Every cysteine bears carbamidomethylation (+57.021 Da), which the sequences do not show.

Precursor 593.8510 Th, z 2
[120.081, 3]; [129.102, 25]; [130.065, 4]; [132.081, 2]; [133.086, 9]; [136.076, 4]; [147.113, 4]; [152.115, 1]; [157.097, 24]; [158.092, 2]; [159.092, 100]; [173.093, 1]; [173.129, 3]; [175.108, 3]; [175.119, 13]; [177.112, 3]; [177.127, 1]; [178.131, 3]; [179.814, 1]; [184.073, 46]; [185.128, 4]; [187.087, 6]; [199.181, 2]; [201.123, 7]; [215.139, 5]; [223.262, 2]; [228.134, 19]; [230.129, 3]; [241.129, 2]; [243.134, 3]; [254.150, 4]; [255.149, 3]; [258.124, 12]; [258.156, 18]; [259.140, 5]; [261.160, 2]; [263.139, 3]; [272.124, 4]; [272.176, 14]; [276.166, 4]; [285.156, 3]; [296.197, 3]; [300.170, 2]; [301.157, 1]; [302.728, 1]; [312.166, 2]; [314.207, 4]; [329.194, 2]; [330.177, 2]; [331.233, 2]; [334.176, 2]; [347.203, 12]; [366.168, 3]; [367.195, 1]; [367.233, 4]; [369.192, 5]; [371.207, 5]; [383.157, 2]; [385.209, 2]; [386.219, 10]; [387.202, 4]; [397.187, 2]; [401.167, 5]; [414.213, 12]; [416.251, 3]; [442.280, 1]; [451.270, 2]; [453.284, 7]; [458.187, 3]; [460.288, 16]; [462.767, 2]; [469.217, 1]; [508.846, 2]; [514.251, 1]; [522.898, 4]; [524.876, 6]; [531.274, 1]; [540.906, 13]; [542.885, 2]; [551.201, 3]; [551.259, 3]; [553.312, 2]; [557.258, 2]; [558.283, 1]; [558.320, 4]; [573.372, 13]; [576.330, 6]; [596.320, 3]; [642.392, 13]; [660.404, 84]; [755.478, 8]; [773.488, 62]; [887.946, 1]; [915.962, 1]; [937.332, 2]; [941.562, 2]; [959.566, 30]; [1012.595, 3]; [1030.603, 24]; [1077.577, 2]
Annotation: 175.12 [y1] | 276.17 [y2] | 347.20 [y3] | 460.29 [y4] | 573.37 [y5] | 660.40 [y6] | 773.49 [y7] | 959.57 [y8] | 1030.60 [y9] | 157.10 [b1] | 228.13 [b2] | 414.21 [b3] | 158.09 [y1-NH3] | 258.16 [y2-H2O] | 259.14 [y2-NH3] | 329.19 [y3-H2O] | 330.18 [y3-NH3] | 442.28 [y4-H2O] | 642.39 [y6-H2O] | 755.48 [y7-H2O] | 941.56 [y8-H2O] | 596.32 [b5-H2O] | 129.10 [a1] | 386.22 [a3] | 173.09 [internal AT] | 173.13 [internal LS-CO] | 185.13 [internal LA] | 201.12 [internal LS] | 230.13 [internal AW-CO] | 258.12 [internal AW] | 272.18 [internal WL-CO] | 296.20 [internal LSI-H2O] | 300.17 [internal WL] | 314.21 [internal LSI] | 369.19 [internal WLS-H2O] | 371.21 [internal AWL] | 387.20 [internal WLS] | 159.09 [imm W]
First choice: [+43.0058]-LAWLSILATR (confidence 99%)
Modifications: carbamylation on the N-terminus
Formula: C55H91N15O14
Calculated mass: 1185.6870 Da
Precursor mass error: +0.4 ppm
Bond coverage: 9 of 9
Residues whose order the peaks leave open: none

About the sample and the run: The sample material stems from Homo sapiens. Conditions of this sample: clinical group: histologically normal; time: adult; material: monocytes; extract: basic reversed-phase peptide fractionation; method: basic reversed-phase fractionation, LTQ Orbitrap Elite; fraction: 08. Fragmentation by HCD.